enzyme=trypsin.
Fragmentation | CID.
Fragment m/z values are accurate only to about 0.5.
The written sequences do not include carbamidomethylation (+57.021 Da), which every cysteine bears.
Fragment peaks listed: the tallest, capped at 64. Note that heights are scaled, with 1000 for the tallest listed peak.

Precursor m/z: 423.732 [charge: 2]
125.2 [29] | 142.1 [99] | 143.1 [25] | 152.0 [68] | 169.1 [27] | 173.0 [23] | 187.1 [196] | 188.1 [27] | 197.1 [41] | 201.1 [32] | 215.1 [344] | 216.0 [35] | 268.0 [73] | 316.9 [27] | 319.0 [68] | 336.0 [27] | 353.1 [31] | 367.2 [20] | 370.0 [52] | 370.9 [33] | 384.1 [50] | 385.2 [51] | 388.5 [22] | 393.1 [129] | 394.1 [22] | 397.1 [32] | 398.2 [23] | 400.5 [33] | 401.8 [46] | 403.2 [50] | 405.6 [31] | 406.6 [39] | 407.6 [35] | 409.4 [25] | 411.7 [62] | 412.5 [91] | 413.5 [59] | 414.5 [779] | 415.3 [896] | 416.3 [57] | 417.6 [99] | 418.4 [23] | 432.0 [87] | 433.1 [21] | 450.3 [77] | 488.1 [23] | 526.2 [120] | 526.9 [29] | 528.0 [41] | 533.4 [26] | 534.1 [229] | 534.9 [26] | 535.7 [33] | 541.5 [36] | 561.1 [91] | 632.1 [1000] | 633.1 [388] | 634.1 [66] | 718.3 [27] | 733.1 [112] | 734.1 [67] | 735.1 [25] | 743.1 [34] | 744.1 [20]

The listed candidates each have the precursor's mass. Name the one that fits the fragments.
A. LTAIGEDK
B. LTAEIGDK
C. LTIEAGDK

B, i.e. LTAEIGDK.

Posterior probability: 98%
Assigned peaks:
- a2, 187.1
- b2-H2O, 197.1
- b2, 215.1
- b3-H2O, 268.0
- y3, 319.0
- b4-H2O, 397.1
- parent-H2O^2, 414.5
- y4, 432.0
- y4 iso1, 433.1
- b5, 528.0
- y5, 561.1
- y6, 632.1
- y6 iso1, 633.1
- y7, 733.1
- y7 iso1, 734.1